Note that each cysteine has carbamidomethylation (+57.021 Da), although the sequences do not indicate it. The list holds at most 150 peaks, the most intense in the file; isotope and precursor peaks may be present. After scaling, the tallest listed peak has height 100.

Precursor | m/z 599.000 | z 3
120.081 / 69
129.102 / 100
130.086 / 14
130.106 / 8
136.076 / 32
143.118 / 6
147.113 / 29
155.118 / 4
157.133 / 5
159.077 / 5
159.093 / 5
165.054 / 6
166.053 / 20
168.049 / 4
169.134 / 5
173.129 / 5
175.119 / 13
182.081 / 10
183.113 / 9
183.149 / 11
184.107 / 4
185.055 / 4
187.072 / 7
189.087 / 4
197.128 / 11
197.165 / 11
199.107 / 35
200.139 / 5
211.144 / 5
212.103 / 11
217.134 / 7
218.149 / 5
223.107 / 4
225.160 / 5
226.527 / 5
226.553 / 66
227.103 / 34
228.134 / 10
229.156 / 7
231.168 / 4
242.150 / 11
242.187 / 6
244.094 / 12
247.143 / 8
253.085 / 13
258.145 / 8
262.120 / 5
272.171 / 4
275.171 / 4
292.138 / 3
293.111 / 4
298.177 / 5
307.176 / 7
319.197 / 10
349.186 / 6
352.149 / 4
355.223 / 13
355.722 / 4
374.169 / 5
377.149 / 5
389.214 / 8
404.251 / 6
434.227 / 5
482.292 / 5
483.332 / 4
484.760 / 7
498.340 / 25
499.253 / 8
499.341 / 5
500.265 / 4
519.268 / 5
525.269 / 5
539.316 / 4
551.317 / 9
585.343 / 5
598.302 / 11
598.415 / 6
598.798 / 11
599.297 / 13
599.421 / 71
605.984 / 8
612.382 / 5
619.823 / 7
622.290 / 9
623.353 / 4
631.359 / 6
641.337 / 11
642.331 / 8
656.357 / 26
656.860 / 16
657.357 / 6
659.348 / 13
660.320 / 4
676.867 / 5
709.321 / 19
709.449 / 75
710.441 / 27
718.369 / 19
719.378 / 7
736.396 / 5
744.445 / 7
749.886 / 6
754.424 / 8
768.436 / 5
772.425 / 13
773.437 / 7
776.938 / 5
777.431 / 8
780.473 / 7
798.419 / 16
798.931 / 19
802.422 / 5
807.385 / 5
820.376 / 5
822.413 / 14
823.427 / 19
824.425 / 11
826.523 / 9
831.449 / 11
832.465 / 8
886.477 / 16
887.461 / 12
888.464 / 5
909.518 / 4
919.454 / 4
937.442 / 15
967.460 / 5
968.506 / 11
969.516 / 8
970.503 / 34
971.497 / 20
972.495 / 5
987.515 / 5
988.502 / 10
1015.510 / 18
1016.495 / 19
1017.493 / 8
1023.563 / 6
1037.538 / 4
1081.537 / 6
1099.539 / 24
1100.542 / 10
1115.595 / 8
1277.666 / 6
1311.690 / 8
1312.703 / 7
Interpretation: EYRPIINEAPNPLIR (confident)
Modified residues: none; Formula: C81H131N23O23; Monoisotopic mass: 1793.9788 Da; Share of listed intensity explained: 18%
Explained peaks: y6 at 709.45; imm(Y) at 136.08; y4 at 498.34; b8 at 1015.51; b7 at 886.48; b6 at 772.43; y1 at 175.12; y6++ at 355.22; b5 at 659.35; b5-H2O at 641.34; b8-H2O++ at 499.25; b5-NH3 at 642.33; b6-H2O at 754.42; y7 at 780.47; a6 at 744.45; y9 at 1023.56; a5 at 631.36; y5 at 612.38; b14-NH3++ at 802.42; y4 isotope at 499.34; y5-NH3++ at 298.18; y6++ isotope at 355.72; y8 at 909.52; b2 at 293.11
Probably co-isolated: PEFSNAFSGLK, charge 2, m/z 598.80; its peaks: y1 at 147.11; b2 at 227.10; b3 at 374.17; y4 at 404.25; y5 at 551.32; y7 at 736.40; y8 at 823.43; y9 at 970.50; y10 at 1099.54

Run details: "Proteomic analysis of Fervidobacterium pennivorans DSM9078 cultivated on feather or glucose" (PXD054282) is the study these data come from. Organism(s): Fervidobacterium pennivorans DSM 9078. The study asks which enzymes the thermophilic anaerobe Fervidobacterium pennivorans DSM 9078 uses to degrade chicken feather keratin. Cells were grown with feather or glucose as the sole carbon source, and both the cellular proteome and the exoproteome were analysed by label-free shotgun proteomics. Recorded for this sample: strain: DSM 9078; genome: CP003260. Enzyme: trypsin. The instrument used was Orbitrap Exploris 480.